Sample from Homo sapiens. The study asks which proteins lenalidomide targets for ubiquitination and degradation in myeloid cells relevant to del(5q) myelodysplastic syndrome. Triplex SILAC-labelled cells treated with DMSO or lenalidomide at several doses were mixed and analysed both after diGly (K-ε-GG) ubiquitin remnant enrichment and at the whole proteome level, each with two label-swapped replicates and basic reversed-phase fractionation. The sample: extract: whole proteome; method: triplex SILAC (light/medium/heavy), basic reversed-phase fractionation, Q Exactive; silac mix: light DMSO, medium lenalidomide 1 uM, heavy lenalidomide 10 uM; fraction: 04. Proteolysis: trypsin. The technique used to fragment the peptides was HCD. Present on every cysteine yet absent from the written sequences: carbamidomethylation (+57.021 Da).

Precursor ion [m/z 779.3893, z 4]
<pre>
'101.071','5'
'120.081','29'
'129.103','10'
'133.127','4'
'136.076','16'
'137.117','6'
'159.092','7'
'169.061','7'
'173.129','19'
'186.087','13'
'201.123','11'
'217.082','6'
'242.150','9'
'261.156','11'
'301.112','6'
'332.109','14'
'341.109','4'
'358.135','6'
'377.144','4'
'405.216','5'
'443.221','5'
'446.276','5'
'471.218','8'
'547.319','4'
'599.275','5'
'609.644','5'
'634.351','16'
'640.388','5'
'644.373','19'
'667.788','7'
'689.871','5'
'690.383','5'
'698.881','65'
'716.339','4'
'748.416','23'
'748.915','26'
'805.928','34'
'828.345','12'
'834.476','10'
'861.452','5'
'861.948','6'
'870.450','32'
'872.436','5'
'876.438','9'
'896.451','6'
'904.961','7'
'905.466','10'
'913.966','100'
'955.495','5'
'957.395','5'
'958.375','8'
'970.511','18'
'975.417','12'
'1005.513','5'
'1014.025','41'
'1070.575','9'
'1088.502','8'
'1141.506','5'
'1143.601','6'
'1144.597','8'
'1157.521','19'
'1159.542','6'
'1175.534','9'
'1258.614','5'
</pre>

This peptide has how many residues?
30 residues long.

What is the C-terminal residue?
Lysine, K.

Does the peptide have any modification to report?
No modifications to list.

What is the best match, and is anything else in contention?
#1 GQDGLQNDFLSISEDVPRPPDTVSTGKGGK, probability 0.99

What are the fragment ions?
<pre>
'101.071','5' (Imm-Q)
'120.081','29' (Imm-F)
'129.103','10' (y(1)-H2O)
'133.127','4' (?)
'136.076','16' (?)
'137.117','6' (?)
'159.092','7' (?)
'169.061','7' (b(2)-NH3)
'173.129','19' (internal-LS-CO)
'186.087','13' (b(2))
'201.123','11' (internal-LS)
'217.082','6' (internal-SE)
'242.150','9' (internal-LQ)
'261.156','11' (y(3))
'301.112','6' (b(3))
'332.109','14' (internal-SED)
'341.109','4' (b(4)-NH3)
'358.135','6' (b(4))
'377.144','4' (internal-NDF)
'405.216','5' (?)
'443.221','5' (a(5))
'446.276','5' (y(5))
'471.218','8' (b(5))
'547.319','4' (y(6))
'599.275','5' (b(6))
'609.644','5' (y(18)+++)
'634.351','16' (y(7))
'640.388','5' (?)
'644.373','19' (?)
'667.788','7' (?)
'689.871','5' (y(14)-H2O++)
'690.383','5' (?)
'698.881','65' (y(14)++)
'716.339','4' (?)
'748.416','23' (y(15)++)
'748.915','26' (y(15)++ isotope)
'805.928','34' (y(16)++)
'828.345','12' (b(8))
'834.476','10' (y(9))
'861.452','5' (y(17)-H2O++)
'861.948','6' (y(17)-H2O++ isotope)
'870.450','32' (y(17)++)
'872.436','5' (?)
'876.438','9' (?)
'896.451','6' (?)
'904.961','7' (y(18)-H2O++)
'905.466','10' (y(18)-H2O++ isotope)
'913.966','100' (y(18)++)
'955.495','5' (?)
'957.395','5' (?)
'958.375','8' (?)
'970.511','18' (y(19)++)
'975.417','12' (b(9))
'1005.513','5' (y(20)-NH3++)
'1014.025','41' (y(20)++)
'1070.575','9' (y(21)++)
'1088.502','8' (b(10))
'1141.506','5' (?)
'1143.601','6' (y(12))
'1144.597','8' (y(12) isotope)
'1157.521','19' (b(11)-H2O)
'1159.542','6' (?)
'1175.534','9' (b(11))
'1258.614','5' (?)
</pre>

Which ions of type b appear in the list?
b2, b3, b4, b5, b6, b8, b9, b10 and b11.

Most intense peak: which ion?
The signal at m/z 913.966 corresponds to y(18)++, namely the last 18 residues (SEDVPRPPDTVSTGKGGK), charge 2+.

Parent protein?
Pseudouridylate synthase 7 homolog (PUS7, Q96PZ0), residues 43 to 72.